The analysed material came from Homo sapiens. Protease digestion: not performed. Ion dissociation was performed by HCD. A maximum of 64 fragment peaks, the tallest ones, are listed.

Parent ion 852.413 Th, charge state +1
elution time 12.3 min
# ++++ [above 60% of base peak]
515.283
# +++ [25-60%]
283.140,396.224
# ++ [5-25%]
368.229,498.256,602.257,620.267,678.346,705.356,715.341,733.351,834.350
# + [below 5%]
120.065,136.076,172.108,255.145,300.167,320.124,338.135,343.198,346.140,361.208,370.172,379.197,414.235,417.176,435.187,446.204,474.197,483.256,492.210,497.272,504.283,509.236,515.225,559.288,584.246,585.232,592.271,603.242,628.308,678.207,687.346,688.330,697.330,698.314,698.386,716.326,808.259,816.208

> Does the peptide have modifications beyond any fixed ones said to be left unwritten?
Negative.

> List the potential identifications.
SSYPGQIT (high, 99%)

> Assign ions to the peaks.
120.065 = y1 | 136.076 = Y immonium | 283.140 = int PGQ | 338.135 = b3 | 343.198 = y3-H2O | 361.208 = y3 | 396.224 = int PGQI | 417.176 = b4-H2O | 435.187 = b4 | 446.204 = int YPGQ | 474.197 = b5-H2O | 492.210 = b5 | 497.272 = y5-H2O | 498.256 = y5-NH3 | 515.283 = y5 | 592.271 = a6 | 602.257 = b6-H2O | 603.242 = b6-NH3 | 620.267 = b6 | 678.346 = y6 | 705.356 = a7 | 715.341 = b7-H2O | 716.326 = b7-NH3 | 733.351 = b7